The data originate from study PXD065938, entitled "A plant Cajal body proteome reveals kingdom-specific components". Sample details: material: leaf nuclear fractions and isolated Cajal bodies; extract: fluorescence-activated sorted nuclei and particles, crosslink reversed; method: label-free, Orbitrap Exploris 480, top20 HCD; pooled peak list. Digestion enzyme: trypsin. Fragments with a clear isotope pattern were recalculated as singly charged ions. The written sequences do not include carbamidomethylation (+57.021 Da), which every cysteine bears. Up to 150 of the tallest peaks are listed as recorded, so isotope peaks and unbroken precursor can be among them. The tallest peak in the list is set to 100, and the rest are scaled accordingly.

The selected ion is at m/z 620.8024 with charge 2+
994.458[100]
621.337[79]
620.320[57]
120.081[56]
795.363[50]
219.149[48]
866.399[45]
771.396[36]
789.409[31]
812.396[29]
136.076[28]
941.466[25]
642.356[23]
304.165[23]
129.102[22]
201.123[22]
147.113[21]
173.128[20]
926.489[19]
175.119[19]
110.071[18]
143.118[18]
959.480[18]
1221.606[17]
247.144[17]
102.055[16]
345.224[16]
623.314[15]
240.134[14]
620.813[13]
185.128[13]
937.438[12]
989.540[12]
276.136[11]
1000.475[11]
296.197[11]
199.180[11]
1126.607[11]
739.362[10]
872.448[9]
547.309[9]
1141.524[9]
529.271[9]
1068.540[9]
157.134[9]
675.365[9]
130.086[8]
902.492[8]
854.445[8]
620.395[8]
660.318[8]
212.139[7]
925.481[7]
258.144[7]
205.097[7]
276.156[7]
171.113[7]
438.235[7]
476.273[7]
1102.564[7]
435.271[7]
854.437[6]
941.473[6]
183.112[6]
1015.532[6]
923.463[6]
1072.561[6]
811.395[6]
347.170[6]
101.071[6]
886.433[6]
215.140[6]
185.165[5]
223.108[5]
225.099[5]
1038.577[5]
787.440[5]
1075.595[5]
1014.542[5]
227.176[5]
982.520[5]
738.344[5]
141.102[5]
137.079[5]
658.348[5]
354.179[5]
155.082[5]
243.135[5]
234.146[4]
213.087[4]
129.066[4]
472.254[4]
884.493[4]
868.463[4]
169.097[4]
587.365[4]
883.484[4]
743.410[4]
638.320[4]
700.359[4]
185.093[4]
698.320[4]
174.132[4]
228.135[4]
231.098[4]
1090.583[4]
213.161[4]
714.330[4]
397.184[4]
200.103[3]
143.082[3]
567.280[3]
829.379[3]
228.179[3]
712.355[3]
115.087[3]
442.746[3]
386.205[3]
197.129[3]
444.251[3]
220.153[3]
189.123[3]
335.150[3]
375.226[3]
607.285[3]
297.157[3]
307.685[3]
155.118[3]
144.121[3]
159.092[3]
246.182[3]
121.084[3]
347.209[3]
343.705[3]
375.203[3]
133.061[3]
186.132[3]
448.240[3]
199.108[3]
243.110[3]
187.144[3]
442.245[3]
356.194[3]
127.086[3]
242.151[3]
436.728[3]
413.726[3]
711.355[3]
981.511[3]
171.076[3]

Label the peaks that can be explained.
120.08 immonium F, 121.08 immonium F iso1, 136.08 immonium Y, 137.08 immonium Y iso1, 175.12 y1, 200.10 internal GAA, 219.15 a2, 220.15 a2 iso1, 247.14 b2, 276.14 internal FGA, 304.17 b3, 345.22 y3, 347.17 internal FGAA, 347.21 a4, 375.20 b4, 442.25 y4-H2O, 623.31 y5, 738.34 y6, 795.36 y7, 866.40 y8, 937.44 y9, 994.46 y10, 1141.52 y11

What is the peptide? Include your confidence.
VFGAAGDYDGIR (prob. 0.99)

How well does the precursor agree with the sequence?
The theoretical value, m/z 620.8015, yields a relative error of +1.5 ppm.

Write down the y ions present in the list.
y1, y3, y5, y6, y7, y8, y9, y10 and y11.